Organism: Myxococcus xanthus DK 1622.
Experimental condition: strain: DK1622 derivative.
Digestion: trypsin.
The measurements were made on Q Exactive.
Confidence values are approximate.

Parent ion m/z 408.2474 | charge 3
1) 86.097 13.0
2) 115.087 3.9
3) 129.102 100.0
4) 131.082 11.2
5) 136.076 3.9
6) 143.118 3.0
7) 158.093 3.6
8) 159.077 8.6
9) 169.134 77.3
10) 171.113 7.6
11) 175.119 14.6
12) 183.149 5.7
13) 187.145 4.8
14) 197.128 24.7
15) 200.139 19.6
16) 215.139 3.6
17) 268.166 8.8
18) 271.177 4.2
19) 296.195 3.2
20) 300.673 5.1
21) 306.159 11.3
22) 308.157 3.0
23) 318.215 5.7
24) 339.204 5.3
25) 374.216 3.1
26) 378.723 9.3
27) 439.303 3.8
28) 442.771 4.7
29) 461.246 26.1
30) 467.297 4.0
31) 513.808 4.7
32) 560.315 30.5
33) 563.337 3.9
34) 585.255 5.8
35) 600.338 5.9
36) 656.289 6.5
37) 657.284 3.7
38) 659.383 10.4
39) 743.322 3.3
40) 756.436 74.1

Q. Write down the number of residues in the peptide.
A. 12 residues in total.

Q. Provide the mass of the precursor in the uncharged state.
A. Applying (m/z − 1.00728) × 3 yields 1221.720 Da.

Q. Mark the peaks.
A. y1 +R 175.12, y3 +QA 374.22, y4 +S 461.25, y5 +V 560.32, y6 +V 659.38, y7 +P 756.44, y7++ 378.72, y8++ +K 442.77, y10++ +AA 513.81, y11++ +V 563.34, b2 +PV 197.13, b3 +A 268.17, b4 +A 339.20, b5 +K 467.30, y1-NH3 158.09, a2 169.13, a5 439.30, int. VA-CO 143.12, int. VA 171.11, int. AK 200.14, int. AAK 271.18, int. PVV 296.20

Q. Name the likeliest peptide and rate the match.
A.
- PVAAKPVVSQAR | 99%

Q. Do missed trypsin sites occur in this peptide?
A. None were missed.

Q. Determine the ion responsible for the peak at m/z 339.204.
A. The peak at m/z 339.204 is the ion b4, which here means the first 4 residues (PVAA), charge 1+.